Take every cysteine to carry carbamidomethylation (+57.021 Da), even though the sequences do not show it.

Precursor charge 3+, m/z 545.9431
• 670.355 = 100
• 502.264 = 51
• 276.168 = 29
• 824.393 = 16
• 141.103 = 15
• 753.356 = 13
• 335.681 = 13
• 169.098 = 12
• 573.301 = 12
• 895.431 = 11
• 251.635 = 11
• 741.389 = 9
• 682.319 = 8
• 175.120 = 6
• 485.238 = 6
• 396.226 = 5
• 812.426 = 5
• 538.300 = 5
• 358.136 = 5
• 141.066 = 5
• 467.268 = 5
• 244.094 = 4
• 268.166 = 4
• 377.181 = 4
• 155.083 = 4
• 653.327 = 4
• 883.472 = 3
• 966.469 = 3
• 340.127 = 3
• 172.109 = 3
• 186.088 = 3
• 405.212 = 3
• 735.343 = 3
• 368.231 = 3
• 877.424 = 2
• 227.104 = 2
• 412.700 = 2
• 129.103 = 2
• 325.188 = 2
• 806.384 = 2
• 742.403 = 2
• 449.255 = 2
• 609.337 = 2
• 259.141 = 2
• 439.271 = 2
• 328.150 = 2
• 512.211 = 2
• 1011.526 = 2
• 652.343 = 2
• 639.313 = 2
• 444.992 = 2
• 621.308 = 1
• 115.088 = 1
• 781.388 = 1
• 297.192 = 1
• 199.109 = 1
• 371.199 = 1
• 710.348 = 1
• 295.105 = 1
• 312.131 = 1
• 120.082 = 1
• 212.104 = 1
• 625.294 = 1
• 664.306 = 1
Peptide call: GGAGDPGLGAAAAPAPETR
Est. probability: 99%
Elemental formula: C68H110N22O25
Precursor error: +3.8 ppm
Share of listed intensity explained: 88%
Source protein: Ras-related protein Rab-32 (RAB32, Q13637)
Residues: 4-22
Species: Homo sapiens
Observed mass: 1634.807 Da
Order not shown by the fragments: G1-A3, G4-D5, P6-G7
Fragment ions:
• 670.355 = 100 (y6)
• 502.264 = 51 (y4)
• 276.168 = 29 (y2)
• 824.393 = 16 (b11)
• 141.103 = 15 (int(AP-CO))
• 753.356 = 13 (b10)
• 335.681 = 13 (y6++)
• 169.098 = 12 (int(AP))
• 573.301 = 12 (y5)
• 895.431 = 11 (b12)
• 251.635 = 11 (y4++)
• 741.389 = 9 (y7)
• 682.319 = 8 (b9)
• 175.120 = 6 (y1)
• 485.238 = 6 (y4-NH3)
• 396.226 = 5 (int(PGLGA))
• 812.426 = 5 (y8)
• 538.300 = 5 (?)
• 358.136 = 5 (b5)
• 141.066 = 5 (?)
• 467.268 = 5 (?)
• 244.094 = 4 (int(AGD))
• 268.166 = 4 (int(PGL))
• 377.181 = 4 (?)
• 155.083 = 4 (int(PG))
• 653.327 = 4 (y6-NH3)
• 883.472 = 3 (y9)
• 966.469 = 3 (b13)
• 340.127 = 3 (b5-H2O)
• 172.109 = 3 (?)
• 186.088 = 3 (b3)
• 405.212 = 3 (y3)
• 735.343 = 3 (b10-H2O)
• 368.231 = 3 (?)
• 877.424 = 2 (b12-H2O)
• 227.104 = 2 (int(PE))
• 412.700 = 2 (?)
• 129.103 = 2 (?)
• 325.188 = 2 (int(PGLG))
• 806.384 = 2 (b11-H2O)
• 742.403 = 2 (?)
• 449.255 = 2 (?)
• 609.337 = 2 (?)
• 259.141 = 2 (y2-NH3)
• 439.271 = 2 (?)
• 328.150 = 2 (int(PET))
• 512.211 = 2 (b7)
• 1011.526 = 2 (y11)
• 652.343 = 2 (y6-H2O)
• 639.313 = 2 (?)
• 444.992 = 2 (?)
• 621.308 = 1 (?)
• 115.088 = 1 (?)
• 781.388 = 1 (y18-NH3++)
• 297.192 = 1 (?)
• 199.109 = 1 (int(PE-CO))
• 371.199 = 1 (y7++)
• 710.348 = 1 (?)
• 295.105 = 1 (?)
• 312.131 = 1 (?)
• 120.082 = 1 (?)
• 212.104 = 1 (?)
• 625.294 = 1 (b8)
• 664.306 = 1 (b9-H2O)

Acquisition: The sample derives from Homo sapiens. Tandem mass spectra were obtained by HCD.